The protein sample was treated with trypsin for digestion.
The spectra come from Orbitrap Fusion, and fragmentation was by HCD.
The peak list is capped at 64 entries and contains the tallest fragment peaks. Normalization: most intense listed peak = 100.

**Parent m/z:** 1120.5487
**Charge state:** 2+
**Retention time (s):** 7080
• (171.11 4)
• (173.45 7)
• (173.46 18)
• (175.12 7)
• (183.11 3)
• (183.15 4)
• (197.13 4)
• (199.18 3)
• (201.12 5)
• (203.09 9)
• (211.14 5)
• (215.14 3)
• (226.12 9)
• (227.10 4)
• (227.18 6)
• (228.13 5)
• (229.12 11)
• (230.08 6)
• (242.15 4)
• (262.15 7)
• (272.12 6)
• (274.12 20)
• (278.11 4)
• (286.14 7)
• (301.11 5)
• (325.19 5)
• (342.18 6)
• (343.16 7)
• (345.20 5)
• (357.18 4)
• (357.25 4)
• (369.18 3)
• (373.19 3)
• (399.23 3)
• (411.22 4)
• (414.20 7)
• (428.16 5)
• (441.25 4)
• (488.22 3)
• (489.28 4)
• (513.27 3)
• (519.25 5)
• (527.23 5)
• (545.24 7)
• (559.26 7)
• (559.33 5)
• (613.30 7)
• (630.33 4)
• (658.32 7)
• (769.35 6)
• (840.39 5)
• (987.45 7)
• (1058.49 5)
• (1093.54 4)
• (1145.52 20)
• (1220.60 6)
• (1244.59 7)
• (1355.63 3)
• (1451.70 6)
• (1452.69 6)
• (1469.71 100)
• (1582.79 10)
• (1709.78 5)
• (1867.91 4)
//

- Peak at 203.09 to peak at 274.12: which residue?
  The spacing of 71.03 matches alanine (A), whose residue mass is 71.04.

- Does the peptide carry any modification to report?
  No, nothing to report.

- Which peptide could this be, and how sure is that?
    MAAVGDLLPQVSAFASYGTGER	90%

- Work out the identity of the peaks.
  {"internal AV": 171.11, "y1": 175.12, "internal LP-CO": 183.15, "internal LL-CO": 199.18, "internal DL-CO": 201.12, "b2": 203.09, "internal LP": 211.14, "internal PQ": 226.12, "internal LL": 227.18, "internal QV": 228.13, "internal DL": 229.12, "internal AAV": 242.15, "internal VGD": 272.12, "b3": 274.12, "internal GDL": 286.14, "internal PQV": 325.19, "internal AVGD": 343.16, "a4": 345.20, "b4": 373.19, "internal GDLL": 399.23, "y5": 519.25, "b6-H2O": 527.23, "b6": 545.24, "a7": 630.33, "b7": 658.32, "y7": 769.35, "y8": 840.39, "y9": 987.45, "y10": 1058.49, "y11": 1145.52, "y12": 1244.59, "y13-NH3": 1355.63, "y14-H2O": 1451.70, "y14-H2O 13C": 1452.69, "y14": 1469.71, "y15": 1582.79, "y18": 1867.91}

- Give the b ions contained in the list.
  b2, b3, b4, b6 and b7.